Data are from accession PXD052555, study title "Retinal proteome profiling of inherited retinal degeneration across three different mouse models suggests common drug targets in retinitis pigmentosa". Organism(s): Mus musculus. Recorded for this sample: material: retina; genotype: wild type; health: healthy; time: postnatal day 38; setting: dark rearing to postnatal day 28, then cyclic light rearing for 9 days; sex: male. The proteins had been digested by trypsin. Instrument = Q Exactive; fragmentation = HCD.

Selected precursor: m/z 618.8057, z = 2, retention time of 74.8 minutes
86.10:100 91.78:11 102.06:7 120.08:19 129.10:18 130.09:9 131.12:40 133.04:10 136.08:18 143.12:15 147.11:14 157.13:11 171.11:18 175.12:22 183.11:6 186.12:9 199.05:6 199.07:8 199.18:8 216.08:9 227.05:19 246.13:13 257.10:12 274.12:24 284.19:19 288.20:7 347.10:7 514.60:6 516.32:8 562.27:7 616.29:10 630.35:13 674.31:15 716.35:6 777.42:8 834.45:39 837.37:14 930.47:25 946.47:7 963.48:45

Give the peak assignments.
86.10 imm(L/I), 102.06 imm(E), 120.08 imm(F), 133.04 imm(C(cam)), 175.12 y1, 246.13 a2, 274.12 b2, 288.20 y2, 347.10 internal C[+57.0215]EG, 516.32 y4, 562.27 y9^2+, 630.35 y5, 777.42 y6, 834.45 y7, 946.47 y8-NH3, 963.48 y8

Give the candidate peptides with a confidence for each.
LC[+57.0215]EGFNEVLR, 99%

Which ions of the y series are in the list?
y1, y2, y4, y5, y6, y7, y8 and y9.

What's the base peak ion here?
m/z 86.10 corresponds to imm(L/I), i.e. the immonium ion of leucine or isoleucine.

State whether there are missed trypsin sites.
None present.

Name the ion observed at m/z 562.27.
The signal at m/z 562.27 corresponds to y9^2+, namely the last 9 residues (CEGFNEVLR), charge 2+.